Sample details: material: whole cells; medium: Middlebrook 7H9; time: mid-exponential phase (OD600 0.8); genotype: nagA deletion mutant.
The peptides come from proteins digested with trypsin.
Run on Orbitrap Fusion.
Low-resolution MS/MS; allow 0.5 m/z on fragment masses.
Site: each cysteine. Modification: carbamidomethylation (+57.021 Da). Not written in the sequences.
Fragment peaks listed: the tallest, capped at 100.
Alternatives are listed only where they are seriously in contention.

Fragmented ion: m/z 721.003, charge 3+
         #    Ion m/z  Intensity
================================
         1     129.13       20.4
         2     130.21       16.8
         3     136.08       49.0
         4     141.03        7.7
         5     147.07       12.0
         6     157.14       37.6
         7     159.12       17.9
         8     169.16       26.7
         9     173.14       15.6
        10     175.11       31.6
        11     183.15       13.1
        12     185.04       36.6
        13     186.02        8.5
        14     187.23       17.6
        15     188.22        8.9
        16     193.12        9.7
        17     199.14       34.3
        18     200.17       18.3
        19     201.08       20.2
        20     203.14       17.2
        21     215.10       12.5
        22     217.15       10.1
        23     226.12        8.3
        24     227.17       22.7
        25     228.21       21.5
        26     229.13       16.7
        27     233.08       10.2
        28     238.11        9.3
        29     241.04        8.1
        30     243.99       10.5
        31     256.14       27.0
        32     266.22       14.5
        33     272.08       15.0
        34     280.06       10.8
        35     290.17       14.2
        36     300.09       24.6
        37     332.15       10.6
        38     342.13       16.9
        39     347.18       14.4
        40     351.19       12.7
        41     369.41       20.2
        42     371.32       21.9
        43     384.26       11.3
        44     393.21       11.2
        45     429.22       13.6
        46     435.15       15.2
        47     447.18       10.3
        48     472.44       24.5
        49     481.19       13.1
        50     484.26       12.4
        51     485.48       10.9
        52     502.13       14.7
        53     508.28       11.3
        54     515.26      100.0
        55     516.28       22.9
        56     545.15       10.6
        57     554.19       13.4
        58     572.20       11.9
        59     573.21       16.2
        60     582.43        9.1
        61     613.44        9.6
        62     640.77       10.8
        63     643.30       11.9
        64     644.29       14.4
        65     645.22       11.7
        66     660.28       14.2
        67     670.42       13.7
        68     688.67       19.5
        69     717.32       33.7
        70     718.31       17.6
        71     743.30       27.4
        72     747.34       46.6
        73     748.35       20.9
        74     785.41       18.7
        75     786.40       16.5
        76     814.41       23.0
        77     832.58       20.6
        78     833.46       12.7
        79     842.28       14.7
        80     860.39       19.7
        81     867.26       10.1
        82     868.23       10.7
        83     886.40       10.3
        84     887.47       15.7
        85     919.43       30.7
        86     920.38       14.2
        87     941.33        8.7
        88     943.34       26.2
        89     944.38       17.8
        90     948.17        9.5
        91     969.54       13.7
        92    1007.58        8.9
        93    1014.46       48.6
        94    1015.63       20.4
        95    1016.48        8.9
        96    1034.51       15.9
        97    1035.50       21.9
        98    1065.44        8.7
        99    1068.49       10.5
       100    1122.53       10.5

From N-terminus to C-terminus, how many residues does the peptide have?
Length: 20 residues.

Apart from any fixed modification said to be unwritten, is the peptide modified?
No.

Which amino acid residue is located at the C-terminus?
K, that is, lysine.

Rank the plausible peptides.
YDLDHVAEALDSDSDPASLK
Match probability: 0.99
Lower-ranked matches: n/a

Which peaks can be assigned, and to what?
136.08,imm Y
147.07,y1
347.18,y3
472.44,b8++
515.26,y5
516.28,y5 isotope
644.29,b5
717.32,y7
718.31,y7 isotope
743.30,b6
814.41,b7 or y8-H2O
919.43,y9
920.38,y9 isotope
943.34,b8
944.38,b8 isotope
1014.46,b9
1015.63,b9 isotope
1034.51,y10

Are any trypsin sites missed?
None.

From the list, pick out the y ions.
y1, y3, y5, y7, y9 and y10.